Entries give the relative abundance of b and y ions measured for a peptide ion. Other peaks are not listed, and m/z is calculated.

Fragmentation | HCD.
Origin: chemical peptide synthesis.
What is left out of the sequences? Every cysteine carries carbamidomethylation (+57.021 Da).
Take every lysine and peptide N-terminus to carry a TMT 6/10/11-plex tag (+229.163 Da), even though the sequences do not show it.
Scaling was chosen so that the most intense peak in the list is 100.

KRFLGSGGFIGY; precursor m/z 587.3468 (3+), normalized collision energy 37
182.081 33 y1
239.103 24 y2
372.268 1 b2(2+)
502.344 1 b4(2+)
530.855 1 b5(2+)
574.371 2 b6(2+)
602.882 7 b7(2+)
631.393 100 b8(2+)
704.927 89 b9(2+)
761.469 8 b10(2+)
789.980 11 b11(2+)
1261.778 4 b8
1408.847 4 b9

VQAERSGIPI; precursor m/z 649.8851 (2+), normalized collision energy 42
229.155 100 y2
329.239 25 b1
342.239 1 y3
407.243 13 b5(2+)
450.759 5 b6(2+)
457.297 22 b2
479.269 27 b7(2+)
528.334 18 b3
535.811 12 b8(2+)
584.338 3 b9(2+)
642.393 11 y6
657.377 20 b4
771.436 5 y7
813.478 4 b5
842.473 9 y8
957.531 9 b7
970.532 15 y9
1070.616 8 b8

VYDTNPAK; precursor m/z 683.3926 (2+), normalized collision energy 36
329.239 53 b1
376.276 33 y1
447.313 7 y2
492.302 16 b2
544.366 100 y3
607.329 69 b3
658.409 21 y4
708.377 21 b4
759.456 51 y5
822.419 48 b5
874.483 18 y6
990.509 16 b7
1037.547 55 y7

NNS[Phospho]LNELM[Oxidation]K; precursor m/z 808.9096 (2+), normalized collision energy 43
344.213 100 b1
376.276 83 y1
440.244 3 y5(2+)
458.256 62 b2
523.311 4 y2
636.395 2 y3
852.381 5 b5
981.424 3 b6

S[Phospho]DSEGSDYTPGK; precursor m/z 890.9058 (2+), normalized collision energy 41
376.276 40 y1
397.169 6 b1
433.297 14 y2
512.195 4 b2
530.350 100 y3
631.398 13 y4
728.270 2 b4
794.461 7 y5

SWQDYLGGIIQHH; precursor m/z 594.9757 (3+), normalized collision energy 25
156.077 11 y1
267.643 5 y4(2+)
293.136 12 y2
317.202 2 b1
324.185 5 y5(2+)
352.696 11 y6(2+)
381.206 32 y7(2+)
421.194 11 y3
437.748 22 y8(2+)
503.282 6 b2
519.280 6 y9(2+)
534.278 31 y4
576.793 2 y10(2+)
631.340 9 b3
647.362 6 y5
704.384 18 y6
746.367 77 b4
761.405 100 y7
814.425 2 b12(2+)
874.489 18 y8
909.430 54 b5
1022.514 8 b6
1037.553 2 y9
1079.536 3 b7
1136.557 8 b8

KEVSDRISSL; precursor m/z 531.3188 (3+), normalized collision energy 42
132.102 24 y1
219.134 30 y2
294.218 13 b1(2+)
306.166 5 y3
358.739 54 b2(2+)
408.273 30 b3(2+)
451.789 25 b4(2+)
509.303 100 b5(2+)
575.351 41 y5
687.411 2 b8(2+)
690.378 5 y6
777.410 11 y7
876.479 16 y8
1005.521 10 y9
1017.598 3 b5